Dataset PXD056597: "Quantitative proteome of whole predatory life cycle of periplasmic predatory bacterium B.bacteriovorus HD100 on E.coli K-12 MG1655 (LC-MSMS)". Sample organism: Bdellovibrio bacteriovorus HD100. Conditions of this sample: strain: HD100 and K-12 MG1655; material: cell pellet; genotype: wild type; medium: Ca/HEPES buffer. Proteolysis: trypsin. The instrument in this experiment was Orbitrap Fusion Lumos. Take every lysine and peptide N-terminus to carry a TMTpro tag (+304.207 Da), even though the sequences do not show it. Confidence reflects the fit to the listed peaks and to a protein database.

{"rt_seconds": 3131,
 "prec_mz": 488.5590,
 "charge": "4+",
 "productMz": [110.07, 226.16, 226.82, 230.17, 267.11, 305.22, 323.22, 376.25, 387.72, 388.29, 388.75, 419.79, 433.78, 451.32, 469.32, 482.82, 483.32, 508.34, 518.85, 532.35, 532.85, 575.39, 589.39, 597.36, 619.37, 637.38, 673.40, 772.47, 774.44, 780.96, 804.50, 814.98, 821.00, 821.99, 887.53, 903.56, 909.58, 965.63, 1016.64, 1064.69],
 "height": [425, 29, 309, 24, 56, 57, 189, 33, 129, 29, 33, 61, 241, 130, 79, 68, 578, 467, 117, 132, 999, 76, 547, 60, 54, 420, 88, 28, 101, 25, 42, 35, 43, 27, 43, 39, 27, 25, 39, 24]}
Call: VIDKLHADK, probability 98%
Chemical formula: C70[13C]21H154N16[15N]6O23 | Calculated mass: 1950.2084 Da | Intensity explained: 50% | Bonds covered: 4 of 8 | Neutral mass: 1950.207 Da | Residues the ladder does not order: V1-K4, A7-D8
Explained peaks: 532.85 is b4²⁺, 589.39 is b5²⁺, 110.07 is imm(H), 637.38 is y3, 451.32 is y1, 387.72 is y4²⁺, 774.44 is y4, 305.22 is tag ion, 619.37 is y3-H2O, 887.53 is y5, 226.16 is y1²⁺, 1064.69 is b4